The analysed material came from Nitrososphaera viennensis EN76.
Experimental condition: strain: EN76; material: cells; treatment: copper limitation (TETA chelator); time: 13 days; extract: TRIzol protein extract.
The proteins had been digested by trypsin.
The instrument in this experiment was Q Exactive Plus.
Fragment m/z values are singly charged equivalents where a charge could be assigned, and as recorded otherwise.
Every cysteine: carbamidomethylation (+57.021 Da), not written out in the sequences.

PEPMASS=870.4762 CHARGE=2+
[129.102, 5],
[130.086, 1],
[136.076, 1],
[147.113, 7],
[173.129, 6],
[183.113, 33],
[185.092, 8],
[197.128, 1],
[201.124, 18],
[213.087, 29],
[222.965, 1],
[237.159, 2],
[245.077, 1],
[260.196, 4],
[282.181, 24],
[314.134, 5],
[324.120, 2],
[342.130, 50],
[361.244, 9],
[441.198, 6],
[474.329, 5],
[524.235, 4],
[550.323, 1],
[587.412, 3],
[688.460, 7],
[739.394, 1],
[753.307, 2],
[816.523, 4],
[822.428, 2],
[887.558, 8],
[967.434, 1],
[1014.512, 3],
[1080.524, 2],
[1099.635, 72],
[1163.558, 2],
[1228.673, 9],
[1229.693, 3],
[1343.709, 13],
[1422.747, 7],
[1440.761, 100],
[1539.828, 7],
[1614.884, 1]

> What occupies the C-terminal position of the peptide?
K, lysine.

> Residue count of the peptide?
16 residues.

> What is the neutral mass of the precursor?
1738.938 Da, where the mass equals 2 times (m/z − 1.00728).

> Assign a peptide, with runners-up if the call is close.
{"VTVPDEPDAQTLLTLK": 0.99}

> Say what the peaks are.
129.102 = y1-H2O; 130.086 = y1-NH3; 147.113 = y1; 173.129 = a2; 183.113 = b2-H2O; 185.092 = int(PD-CO); 197.128 = int(VP); 201.124 = b2; 213.087 = int(PD); 245.077 = int(DE); 260.196 = y2; 282.181 = b3-H2O; 324.120 = int(PDE-H2O); 342.130 = int(PDE); 361.244 = y3; 441.198 = int(VPDE); 474.329 = y4; 550.323 = y10++; 587.412 = y5; 688.460 = y6; 816.523 = y7; 887.558 = y8; 1099.635 = y10; 1228.673 = y11; 1343.709 = y12; 1422.747 = y13-H2O; 1440.761 = y13; 1539.828 = y14

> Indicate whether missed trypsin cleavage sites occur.
It has none.